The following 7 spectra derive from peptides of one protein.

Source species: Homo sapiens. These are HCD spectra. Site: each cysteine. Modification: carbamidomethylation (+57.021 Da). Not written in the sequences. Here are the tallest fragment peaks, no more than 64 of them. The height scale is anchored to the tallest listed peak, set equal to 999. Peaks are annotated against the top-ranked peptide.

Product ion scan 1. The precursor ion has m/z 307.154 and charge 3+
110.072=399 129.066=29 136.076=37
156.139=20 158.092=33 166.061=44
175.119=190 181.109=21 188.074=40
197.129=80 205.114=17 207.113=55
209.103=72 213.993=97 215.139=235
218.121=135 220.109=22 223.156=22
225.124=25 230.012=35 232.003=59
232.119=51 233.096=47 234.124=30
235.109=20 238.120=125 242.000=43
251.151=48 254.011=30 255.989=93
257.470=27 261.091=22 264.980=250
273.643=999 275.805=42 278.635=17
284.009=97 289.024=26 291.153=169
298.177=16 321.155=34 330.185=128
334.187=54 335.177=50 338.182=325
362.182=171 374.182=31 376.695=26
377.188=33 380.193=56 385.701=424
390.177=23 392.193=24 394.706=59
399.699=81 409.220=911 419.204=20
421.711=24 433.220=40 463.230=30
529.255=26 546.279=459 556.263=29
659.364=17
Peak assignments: 110.072 [immonium H], 136.076 [immonium Y], 158.092 [y1-NH3+], 175.119 [y1+], 181.109 [HA-CO internal], 205.114 [y3++], 207.113 [AY-CO internal], 209.103 [HA internal], 223.156 [IH-CO internal], 233.096 [a2+], 235.109 [AY internal], 251.151 [IH internal], 261.091 [b2+], 273.643 [y4++], 321.155 [y2-NH3+], 330.185 [y5++], 338.182 [y2+], 362.182 [EIH-H2O internal], 380.193 [EIH internal], 385.701 [y6-H2O++], 392.193 [y3-NH3+], 394.706 [y6++], 409.220 [y3+], 529.255 [y4-NH3+], 546.279 [y4+], 659.364 [y5+]
Candidate: MEIHAYR
Est. probability: 99%
Could also be: none close

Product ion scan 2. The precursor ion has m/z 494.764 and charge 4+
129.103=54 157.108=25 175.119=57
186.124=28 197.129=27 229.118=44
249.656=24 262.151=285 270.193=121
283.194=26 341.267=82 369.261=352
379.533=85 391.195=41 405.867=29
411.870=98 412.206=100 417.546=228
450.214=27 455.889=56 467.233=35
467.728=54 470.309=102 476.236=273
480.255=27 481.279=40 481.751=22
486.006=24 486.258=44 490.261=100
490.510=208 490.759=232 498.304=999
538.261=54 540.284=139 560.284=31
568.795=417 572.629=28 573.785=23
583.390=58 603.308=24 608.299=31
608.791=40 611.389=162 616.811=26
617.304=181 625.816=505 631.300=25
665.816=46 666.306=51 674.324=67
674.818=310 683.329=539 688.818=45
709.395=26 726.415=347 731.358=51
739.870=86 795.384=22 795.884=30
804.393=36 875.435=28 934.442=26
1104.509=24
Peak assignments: 157.108 [y1-H2O+], 175.119 [y1+], 186.124 [GK internal], 229.118 [VE internal], 249.656 [b4++], 262.151 [y2+], 270.193 [b2+], 341.267 [a3+], 369.261 [b3+], 379.533 [y9+++], 391.195 [y3+], 412.206 [y6++], 417.546 [y10+++], 455.889 [y11+++], 467.233 [y7-H2O++], 470.309 [a4+], 476.236 [y7++], 481.279 [b4-NH3+], 490.261 [parent-H2O++++], 490.510 [parent-NH3++++], 490.759 [parent-NH3++++ isotope], 498.304 [b4+], 538.261 [y4+], 540.284 [y8++], 560.284 [y9-NH3++], 568.795 [y9++], 583.390 [a5+], 611.389 [b5+], 616.811 [y10-H2O++], 617.304 [y10-NH3++], 625.816 [y10++], 674.324 [y11-H2O++], 674.818 [y11-NH3++], 683.329 [y11++], 709.395 [b6-NH3+], 726.415 [b6+], 731.358 [y12-NH3++], 739.870 [y12++], 795.384 [y13-H2O++], 795.884 [y13-NH3++], 804.393 [y13++], 934.442 [y7-NH3+]
Candidate: RLVEIDNGKQREFESR
Est. probability: 99%
Could also be: none close

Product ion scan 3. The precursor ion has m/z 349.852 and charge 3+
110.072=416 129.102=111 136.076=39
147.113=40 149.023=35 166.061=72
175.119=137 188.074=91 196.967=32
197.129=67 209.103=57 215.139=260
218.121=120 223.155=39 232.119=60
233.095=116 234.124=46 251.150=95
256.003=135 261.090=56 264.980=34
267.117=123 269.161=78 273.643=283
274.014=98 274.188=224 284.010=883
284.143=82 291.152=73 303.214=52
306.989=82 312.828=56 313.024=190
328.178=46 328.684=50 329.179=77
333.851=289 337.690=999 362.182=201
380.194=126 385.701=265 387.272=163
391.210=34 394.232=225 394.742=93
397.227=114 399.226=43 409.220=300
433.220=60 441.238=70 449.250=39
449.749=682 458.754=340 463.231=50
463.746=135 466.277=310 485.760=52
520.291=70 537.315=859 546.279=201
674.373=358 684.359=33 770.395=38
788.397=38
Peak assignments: 110.072 [immonium H], 129.102 [y1-H2O+], 136.076 [immonium Y], 147.113 [y1+], 209.103 [HA internal], 223.155 [IH-CO internal], 233.095 [a2+], 251.150 [IH internal], 261.090 [b2+], 269.161 [y4++], 303.214 [y2+], 329.179 [y5-NH3++], 337.690 [y5++], 362.182 [EIH-H2O internal], 380.194 [EIH internal], 391.210 [AYR internal], 394.232 [y6++], 449.250 [y3-NH3+], 449.749 [y7-H2O++], 458.754 [y7++], 466.277 [y3+], 520.291 [y4-NH3+], 537.315 [y4+], 674.373 [y5+]
Candidate: MEIHAYRK
Est. probability: 99%
Could also be: none close

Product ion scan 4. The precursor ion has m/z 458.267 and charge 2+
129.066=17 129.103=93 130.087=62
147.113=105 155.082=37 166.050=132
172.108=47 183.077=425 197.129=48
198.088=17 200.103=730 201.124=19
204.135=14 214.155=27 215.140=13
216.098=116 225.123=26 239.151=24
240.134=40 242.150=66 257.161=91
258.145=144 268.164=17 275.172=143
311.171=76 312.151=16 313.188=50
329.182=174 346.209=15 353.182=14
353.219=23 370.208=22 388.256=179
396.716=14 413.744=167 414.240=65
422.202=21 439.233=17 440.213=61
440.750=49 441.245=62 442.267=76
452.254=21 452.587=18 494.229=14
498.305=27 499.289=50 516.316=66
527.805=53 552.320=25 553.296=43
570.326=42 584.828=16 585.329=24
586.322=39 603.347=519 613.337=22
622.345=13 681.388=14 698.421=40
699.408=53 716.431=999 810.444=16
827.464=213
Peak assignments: 129.103 [y1-H2O+], 130.087 [y1-NH3+], 147.113 [y1+], 172.108 [a2+], 183.077 [b2-NH3+], 198.088 [SQ-H2O internal], 200.103 [b2+], 201.124 [LS internal], 214.155 [QL-CO internal], 216.098 [SQ internal], 242.150 [QL internal], 257.161 [y2-H2O+], 258.145 [y2-NH3+], 275.172 [y2+], 311.171 [QLS-H2O internal], 313.188 [b3+], 329.182 [QLS internal], 370.208 [QLQ internal], 388.256 [y3+], 413.744 [y7-H2O++], 414.240 [y7-NH3++], 442.267 [LSQL internal], 498.305 [y4-H2O+], 499.289 [y4-NH3+], 516.316 [y4+], 586.322 [y5-NH3+], 603.347 [y5+], 698.421 [y6-H2O+], 699.408 [y6-NH3+], 716.431 [y6+], 827.464 [y7-NH3+]
Candidate: AQLSQLQK
Est. probability: 99%
Could also be: none close

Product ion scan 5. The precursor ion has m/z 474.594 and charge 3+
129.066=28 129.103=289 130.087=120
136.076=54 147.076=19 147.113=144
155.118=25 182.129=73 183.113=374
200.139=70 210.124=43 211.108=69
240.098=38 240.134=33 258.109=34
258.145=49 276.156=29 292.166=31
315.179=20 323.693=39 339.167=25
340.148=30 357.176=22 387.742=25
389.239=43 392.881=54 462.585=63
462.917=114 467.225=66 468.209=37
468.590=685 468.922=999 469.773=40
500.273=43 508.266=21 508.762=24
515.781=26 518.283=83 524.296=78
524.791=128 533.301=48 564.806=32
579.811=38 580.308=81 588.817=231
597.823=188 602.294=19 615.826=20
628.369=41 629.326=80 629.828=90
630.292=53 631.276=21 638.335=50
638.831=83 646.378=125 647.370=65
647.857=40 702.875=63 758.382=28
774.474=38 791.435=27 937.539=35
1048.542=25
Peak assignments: 129.103 [y1-H2O+], 130.087 [y1-NH3+], 136.076 [immonium Y], 147.113 [y1+], 200.139 [a2+], 210.124 [b2-H2O+], 211.108 [b2-NH3+], 240.098 [EQ-H2O internal], 258.109 [EQ internal], 258.145 [y2-H2O+], 276.156 [y2+], 292.166 [YK internal], 315.179 [y5-NH3++], 323.693 [y5++], 339.167 [b3-H2O+], 340.148 [b3-NH3+], 357.176 [b3+], 387.742 [y6++], 389.239 [y3+], 467.225 [b4-H2O+], 468.209 [b4-NH3+], 468.590 [parent-H2O+++], 468.922 [parent-NH3+++], 500.273 [y4-H2O+], 508.266 [b8-H2O++], 508.762 [b8-NH3++], 518.283 [y4+], 524.296 [y8-H2O++], 524.791 [y8-NH3++], 533.301 [y8++], 564.806 [b9-H2O++], 588.817 [y9-H2O++], 597.823 [y9++], 628.369 [y5-H2O+], 629.326 [b10-H2O++], 629.828 [b10-H2O++ isotope], 630.292 [b5-H2O+], 631.276 [b5-NH3+], 638.335 [b10++], 646.378 [y5+], 758.382 [b6-H2O+], 774.474 [y6+], 937.539 [y7+]
Candidate: QVEQYKKELEK
Est. probability: 99%
Could also be: none close

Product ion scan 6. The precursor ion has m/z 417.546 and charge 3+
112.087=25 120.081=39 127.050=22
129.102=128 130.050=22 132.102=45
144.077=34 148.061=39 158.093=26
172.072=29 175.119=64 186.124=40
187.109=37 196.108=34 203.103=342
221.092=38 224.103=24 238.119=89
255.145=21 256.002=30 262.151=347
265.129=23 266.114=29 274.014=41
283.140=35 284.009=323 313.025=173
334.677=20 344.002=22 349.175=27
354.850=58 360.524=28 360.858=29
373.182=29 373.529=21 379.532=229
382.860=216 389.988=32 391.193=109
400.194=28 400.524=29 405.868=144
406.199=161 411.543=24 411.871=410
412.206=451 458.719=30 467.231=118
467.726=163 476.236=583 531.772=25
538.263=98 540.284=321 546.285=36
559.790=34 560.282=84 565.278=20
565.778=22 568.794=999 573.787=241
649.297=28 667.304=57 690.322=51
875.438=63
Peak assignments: 112.087 [immonium R-NH3], 120.081 [immonium F], 144.077 [a2+], 158.093 [y1-NH3+], 172.072 [b2+], 175.119 [y1+], 186.124 [GK internal], 262.151 [y2+], 283.140 [b3-NH3+], 360.524 [y8+++], 360.858 [y8+++ isotope], 373.182 [y3-H2O+], 379.532 [y9+++], 391.193 [y3+], 411.543 [parent-H2O+++], 411.871 [parent-NH3+++], 412.206 [y6++], 467.231 [y7-H2O++], 467.726 [y7-NH3++], 476.236 [y7++], 531.772 [y8-NH3++], 538.263 [y4+], 540.284 [y8++], 559.790 [y9-H2O++], 560.282 [y9-NH3++], 568.794 [y9++], 649.297 [y5-H2O+], 667.304 [y5+]
Candidate: NGKQREFESR
Est. probability: 99%
Could also be: none close

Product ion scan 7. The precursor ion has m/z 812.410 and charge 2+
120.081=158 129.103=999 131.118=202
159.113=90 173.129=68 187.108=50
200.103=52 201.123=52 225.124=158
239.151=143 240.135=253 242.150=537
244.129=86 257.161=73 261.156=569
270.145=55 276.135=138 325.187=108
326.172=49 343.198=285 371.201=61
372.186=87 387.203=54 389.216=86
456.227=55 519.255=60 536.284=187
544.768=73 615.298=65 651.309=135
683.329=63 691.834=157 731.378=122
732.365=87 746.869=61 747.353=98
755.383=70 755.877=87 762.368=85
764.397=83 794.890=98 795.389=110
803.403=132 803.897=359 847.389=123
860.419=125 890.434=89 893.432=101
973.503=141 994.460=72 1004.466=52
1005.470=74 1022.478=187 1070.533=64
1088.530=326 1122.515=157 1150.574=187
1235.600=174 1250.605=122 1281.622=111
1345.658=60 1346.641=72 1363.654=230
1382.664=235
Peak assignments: 120.081 [immonium F], 225.124 [b2-NH3+], 242.150 [b2+], 244.129 [y2-NH3+], 257.161 [QK internal], 261.156 [y2+], 276.135 [FQ internal], 325.187 [b3-H2O+], 326.172 [b3-NH3+], 343.198 [b3+], 372.186 [y3-NH3+], 389.216 [y3+], 456.227 [b4-H2O+], 519.255 [y4-NH3+], 536.284 [y4+], 544.768 [b9++], 651.309 [y5+], 683.329 [y11-NH3++], 691.834 [y11++], 731.378 [b6+], 746.869 [y12-H2O++], 764.397 [y6+], 803.403 [parent-H2O++], 803.897 [parent-NH3++], 860.419 [b7+], 893.432 [y7+], 973.503 [b8+], 1004.466 [y8-H2O+], 1022.478 [y8+], 1070.533 [b9-H2O+], 1088.530 [b9+], 1150.574 [y9+], 1235.600 [b10+], 1281.622 [y10+], 1345.658 [b11-H2O+], 1346.641 [b11-NH3+], 1363.654 [b11+], 1382.664 [y11+]
Candidate: LQTMKEELDFQKN
Est. probability: 99%
Could also be: none close

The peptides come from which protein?
Prelamin-A/C (LMNA, P02545).

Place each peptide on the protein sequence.
LQTMKEELDFQKN (197-209), RLVEIDNGKQREFESR (225-240), NGKQREFESR (231-240), QVEQYKKELEK (255-265), AQLSQLQK (304-311), MEIHAYR (371-377), MEIHAYRK (371-378).

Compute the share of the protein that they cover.
Out of 664 residues, 56; that is 8%.